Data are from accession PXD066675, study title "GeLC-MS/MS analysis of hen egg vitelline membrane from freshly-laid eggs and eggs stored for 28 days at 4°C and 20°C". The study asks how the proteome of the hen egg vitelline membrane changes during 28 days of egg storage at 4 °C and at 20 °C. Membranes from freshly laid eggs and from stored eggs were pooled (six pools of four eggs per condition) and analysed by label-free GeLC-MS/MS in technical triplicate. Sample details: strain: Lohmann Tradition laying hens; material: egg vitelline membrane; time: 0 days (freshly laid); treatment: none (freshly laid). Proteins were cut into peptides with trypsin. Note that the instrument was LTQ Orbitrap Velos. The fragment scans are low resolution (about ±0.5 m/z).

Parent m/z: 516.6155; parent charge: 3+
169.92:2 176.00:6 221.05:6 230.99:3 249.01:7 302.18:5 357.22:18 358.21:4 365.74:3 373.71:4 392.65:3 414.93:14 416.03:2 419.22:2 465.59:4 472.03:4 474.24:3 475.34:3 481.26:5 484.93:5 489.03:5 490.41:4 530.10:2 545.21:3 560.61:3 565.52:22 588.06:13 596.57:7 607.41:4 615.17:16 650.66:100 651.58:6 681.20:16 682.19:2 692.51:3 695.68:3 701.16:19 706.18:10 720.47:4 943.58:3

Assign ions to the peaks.
650.66 y_12++ | 565.52 y_10++ | 701.16 y_13++ or b_13++ | 357.22 y_3+ | 615.17 y_11++ | 414.93 y_7++ | 249.01 b_2+ | 596.57 b_11++ | 221.05 a_2+ | 302.18 b_3-H2O+ | 490.41 b_5+ | 358.21 y_3+ iso1 | 720.47 b_7+ | 230.99 b_2-H2O+ | 419.22 b_4+

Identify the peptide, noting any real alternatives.
FTAVAETDLKDPLK, confident, 99%

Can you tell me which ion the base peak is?
m/z 650.66 is y_12++: the last 12 residues (AVAETDLKDPLK), charge 2+.

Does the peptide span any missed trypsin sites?
Missed after K10; count 1.

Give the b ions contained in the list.
b2, b4, b5, b7 and b11.

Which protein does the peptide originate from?
Serpin family E member 2 (SERPINE2, A0A8V1ACC3), residues 357 to 370.